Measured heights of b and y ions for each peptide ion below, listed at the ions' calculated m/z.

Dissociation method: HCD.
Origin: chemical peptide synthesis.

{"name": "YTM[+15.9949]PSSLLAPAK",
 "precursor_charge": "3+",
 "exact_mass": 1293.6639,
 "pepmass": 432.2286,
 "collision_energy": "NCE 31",
 "ions": [[147.113, 24, "y1"], [158.105, 3, "y3^2"], [193.624, 1, "y4^2"], [218.150, 15, "y2"], [250.166, 3, "y5^2"], [265.118, 3, "b2"], [315.203, 100, "y3"], [386.240, 55, "y4"], [412.154, 13, "b3"], [499.324, 33, "y5"], [509.206, 1, "b4"], [612.408, 4, "y6"], [683.271, 2, "b6"], [883.525, 1, "y9"]]}

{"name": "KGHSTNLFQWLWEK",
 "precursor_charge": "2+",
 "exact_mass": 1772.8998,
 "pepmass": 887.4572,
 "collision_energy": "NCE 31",
 "ions": [[147.113, 40, "y1"], [186.124, 6, "b2"], [276.155, 49, "y2"], [323.183, 29, "b3"], [410.215, 11, "b4"], [462.235, 100, "y3"], [507.262, 11, "b9^2"], [511.262, 7, "b5"], [575.319, 35, "y4"], [600.301, 21, "b10^2"], [625.305, 8, "b6"], [656.844, 7, "b11^2"], [738.389, 16, "b7"], [761.398, 17, "y5"], [823.410, 5, "y13^2"], [885.458, 18, "b8"], [889.457, 6, "y6"], [1013.516, 28, "b9"], [1036.525, 12, "y7"], [1149.609, 9, "y8"], [1199.596, 16, "b10"], [1312.680, 23, "b11"], [1364.700, 7, "y10"], [1451.732, 5, "y11"], [1498.759, 5, "b12"]]}

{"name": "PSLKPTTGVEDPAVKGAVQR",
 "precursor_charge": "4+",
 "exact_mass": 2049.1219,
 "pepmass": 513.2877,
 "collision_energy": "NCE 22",
 "ions": [[175.119, 1, "y1"], [185.092, 3, "b2"], [265.656, 1, "y5^2"], [298.176, 1, "b3"], [303.178, 1, "y2"], [309.191, 1, "y9^3"], [312.689, 2, "b6^2"], [329.703, 3, "y6^2"], [363.213, 2, "b7^2"], [379.238, 1, "y7^2"], [390.547, 1, "y11^3"], [391.724, 1, "b8^2"], [402.246, 1, "y3"], [414.756, 1, "y8^2"], [423.570, 1, "y12^3"], [426.271, 1, "b4"], [441.258, 7, "b9^2"], [442.577, 1, "y13^3"], [463.283, 100, "y9^2"], [473.283, 1, "y4"], [476.260, 2, "y14^3"], [505.779, 2, "b10^2"], [520.796, 3, "y10^2"], [526.623, 1, "b16^3"], [530.305, 6, "y5"], [542.293, 1, "y16^3"], [563.293, 36, "b11^2"], [584.992, 1, "y17^3"], [585.317, 7, "y11^2"], [611.819, 1, "b12^2"], [622.686, 3, "y18^3"], [624.372, 1, "b6"], [634.852, 1, "y12^2"], [647.338, 2, "b13^2"], [651.697, 7, "y19^3"], [658.399, 1, "y6"], [663.362, 4, "y13^2"], [696.872, 1, "b14^2"], [713.886, 1, "y14^2"], [757.468, 1, "y7"], [782.441, 1, "b8"], [812.936, 2, "y16^2"], [881.509, 1, "b9"], [1125.579, 1, "b11"]]}

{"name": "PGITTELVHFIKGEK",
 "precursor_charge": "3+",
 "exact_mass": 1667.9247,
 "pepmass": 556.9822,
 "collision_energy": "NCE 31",
 "ions": [[147.113, 53, "y1"], [155.081, 84, "b2"], [268.166, 24, "b3"], [333.177, 27, "y3"], [429.745, 31, "y7^2"], [461.272, 14, "y4"], [470.261, 10, "b5"], [474.761, 16, "b9^2"], [479.279, 18, "y8^2"], [535.821, 17, "y9^2"], [548.295, 14, "b10^2"], [574.356, 10, "y5"], [599.304, 21, "b6"], [650.867, 36, "y11^2"], [701.390, 81, "y12^2"], [712.388, 24, "b7"], [721.424, 37, "y6"], [757.932, 35, "y13^2"], [786.443, 100, "y14^2"], [858.483, 35, "y7"], [957.552, 16, "y8"]]}

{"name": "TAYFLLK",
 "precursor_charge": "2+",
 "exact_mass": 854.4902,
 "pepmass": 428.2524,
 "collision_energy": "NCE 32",
 "ions": [[147.113, 55, "y1"], [173.092, 93, "b2"], [260.197, 100, "y2"], [260.678, 1, "y4^2"], [336.155, 11, "b3"], [342.210, 4, "y5^2"], [373.281, 63, "y3"], [377.729, 1, "y6^2"], [483.224, 2, "b4"], [520.349, 58, "y4"], [596.308, 1, "b5"], [683.413, 100, "y5"], [754.450, 34, "y6"]]}

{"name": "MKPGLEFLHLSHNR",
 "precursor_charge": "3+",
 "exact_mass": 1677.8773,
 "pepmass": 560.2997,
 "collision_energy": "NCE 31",
 "ions": [[175.119, 5, "y1"], [260.143, 16, "b2"], [289.162, 4, "y2"], [313.672, 1, "y5^2"], [357.195, 1, "b3"], [382.202, 5, "y6^2"], [426.221, 5, "y3"], [438.744, 1, "y7^2"], [512.278, 3, "y8^2"], [513.253, 21, "y4"], [527.281, 1, "b9^2"], [576.799, 4, "y9^2"], [626.337, 18, "y5"], [627.339, 7, "b11^2"], [633.341, 4, "y10^2"], [656.344, 1, "b6"], [661.852, 12, "y11^2"], [710.378, 100, "y12^2"], [763.396, 21, "y6"], [774.426, 2, "y13^2"], [876.480, 8, "y7"], [916.496, 1, "b8"], [1023.548, 7, "y8"], [1152.591, 3, "y9"], [1265.675, 1, "y10"], [1322.696, 1, "y11"]]}

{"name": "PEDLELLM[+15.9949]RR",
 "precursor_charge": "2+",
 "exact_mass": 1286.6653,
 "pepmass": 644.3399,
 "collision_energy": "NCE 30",
 "ions": [[175.119, 48, "y1"], [227.103, 17, "b2"], [331.220, 3, "y2"], [342.130, 35, "b3"], [352.715, 4, "y5^2"], [455.214, 14, "b4"], [473.779, 100, "y7^2"], [531.292, 50, "y8^2"], [584.256, 24, "b5"], [697.340, 10, "b6"], [704.424, 11, "y5"], [1113.561, 12, "b9"]]}

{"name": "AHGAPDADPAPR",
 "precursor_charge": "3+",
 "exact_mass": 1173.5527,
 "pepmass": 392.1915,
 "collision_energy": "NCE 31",
 "ions": [[169.085, 2, "b4^2"], [175.119, 14, "y1"], [209.103, 17, "b2"], [217.611, 4, "b5^2"], [220.634, 38, "y4^2"], [266.125, 15, "b3"], [272.172, 23, "y2"], [275.124, 5, "b6^2"], [278.148, 3, "y5^2"], [310.643, 3, "b7^2"], [337.162, 32, "b4"], [343.209, 16, "y3"], [440.262, 100, "y4"], [549.242, 24, "b6"], [620.279, 16, "b7"], [735.306, 4, "b8"]]}

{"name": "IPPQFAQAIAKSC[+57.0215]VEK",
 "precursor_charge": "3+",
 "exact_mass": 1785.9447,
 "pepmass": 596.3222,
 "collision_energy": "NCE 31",
 "ions": [[147.113, 7, "y1"], [211.144, 38, "b2"], [276.155, 3, "y2"], [375.224, 1, "y3"], [375.694, 2, "y6^2"], [411.213, 3, "y7^2"], [467.755, 2, "y8^2"], [503.273, 2, "y9^2"], [535.254, 2, "y4"], [567.303, 4, "y10^2"], [583.324, 1, "b5"], [583.340, 1, "b11^2"], [602.821, 3, "y11^2"], [622.286, 11, "y5"], [654.361, 1, "b6"], [676.356, 13, "y12^2"], [740.385, 17, "y13^2"], [750.381, 10, "y6"], [756.406, 4, "b14^2"], [782.420, 1, "b7"], [788.911, 100, "y14^2"], [821.419, 20, "y7"], [837.438, 16, "y15^2"], [853.457, 6, "b8"], [934.503, 7, "y8"], [1005.540, 7, "y9"], [1133.598, 5, "y10"], [1204.635, 3, "y11"], [1351.704, 5, "y12"]]}

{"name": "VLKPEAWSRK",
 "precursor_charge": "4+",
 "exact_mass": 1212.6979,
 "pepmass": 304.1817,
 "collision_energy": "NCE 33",
 "ions": [[147.113, 16, "y1"], [303.214, 7, "y2"], [390.246, 47, "y3"], [437.233, 27, "y7^2"], [576.325, 43, "y4"], [647.362, 100, "y5"], [776.405, 95, "y6"], [873.458, 16, "y7"]]}

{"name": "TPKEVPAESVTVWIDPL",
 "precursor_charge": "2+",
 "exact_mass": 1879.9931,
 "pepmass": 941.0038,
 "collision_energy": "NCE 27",
 "ions": [[132.102, 1, "y1"], [199.108, 1, "b2"], [229.155, 100, "y2"], [327.203, 1, "b3"], [344.182, 34, "y3"], [456.245, 3, "b4"], [457.266, 2, "y4"], [470.243, 3, "b9^2"], [519.777, 2, "b10^2"], [555.314, 21, "b5"], [570.301, 10, "b11^2"], [619.835, 4, "b12^2"], [643.345, 9, "y5"], [652.366, 1, "b6"], [712.875, 11, "b13^2"], [723.404, 2, "b7"], [742.413, 1, "y6"], [769.417, 5, "b14^2"], [826.930, 5, "b15^2"], [843.461, 1, "y7"], [852.446, 7, "b8"], [875.457, 1, "b16^2"], [939.478, 3, "b9"], [1038.547, 8, "b10"], [1139.594, 7, "b11"], [1238.663, 34, "b12"], [1326.694, 2, "y12"], [1424.742, 10, "b13"], [1425.762, 5, "y13"], [1537.826, 10, "b14"], [1652.853, 18, "b15"]]}